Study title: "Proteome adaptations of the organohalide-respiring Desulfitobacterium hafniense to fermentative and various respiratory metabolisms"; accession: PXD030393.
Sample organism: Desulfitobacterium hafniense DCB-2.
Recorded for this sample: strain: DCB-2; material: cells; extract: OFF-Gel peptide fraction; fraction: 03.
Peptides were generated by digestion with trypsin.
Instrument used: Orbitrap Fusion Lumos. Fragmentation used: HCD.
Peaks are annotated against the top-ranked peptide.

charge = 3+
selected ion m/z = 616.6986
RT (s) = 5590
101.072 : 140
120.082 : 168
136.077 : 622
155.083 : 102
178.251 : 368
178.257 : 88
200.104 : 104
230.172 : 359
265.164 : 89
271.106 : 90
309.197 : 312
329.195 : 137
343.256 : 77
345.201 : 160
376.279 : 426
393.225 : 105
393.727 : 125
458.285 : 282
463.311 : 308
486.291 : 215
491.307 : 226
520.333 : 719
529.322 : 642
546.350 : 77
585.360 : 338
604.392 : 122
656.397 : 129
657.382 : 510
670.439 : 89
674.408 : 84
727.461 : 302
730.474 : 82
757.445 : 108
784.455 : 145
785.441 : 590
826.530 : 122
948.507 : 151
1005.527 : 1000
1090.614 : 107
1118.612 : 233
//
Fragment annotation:
376.279 → y(1)
463.311 → y(2)
520.333 → y(3)
309.197 → y(4)^2
730.474 → y(5)
345.201 → b(1)
458.285 → b(2)
529.322 → b(3)
657.382 → b(4)
785.441 → b(5)
948.507 → b(6)
1005.527 → b(7)
1118.612 → b(8)
826.530 → y(6)-17
757.445 → a(5)
1090.614 → a(8)
155.083 → int PG
200.104 → int AQ
101.072 → imm. Q
136.077 → imm. Y
230.172 → cleaved tag
Call: (tmt)-DLAQQYGILPGSK(tmt)
Estimated confidence: 0.99
Mods: a TMT 6/10/11-plex tag on the N-terminus and a TMT 6/10/11-plex tag on K13 | Molecular formula: C78[13C]8H140N18[15N]2O24 | Cleavages seen: 12 of 12 | Protein match: Ribonucleoside-diphosphate reductase (Dhaf_0267, B8G0R6) | Protein's organism: Desulfitobacterium hafniense | Observed mass: 1847.074 Da
Probable co-eluting peptide: (tmt)-AGGAVAQAFDQIDK(tmt)/3 at m/z 617.02, with b(4) 486.291, y(2) 491.307, b(5) 585.360, y(3) 604.392, b(6) 656.397, b(7) 784.455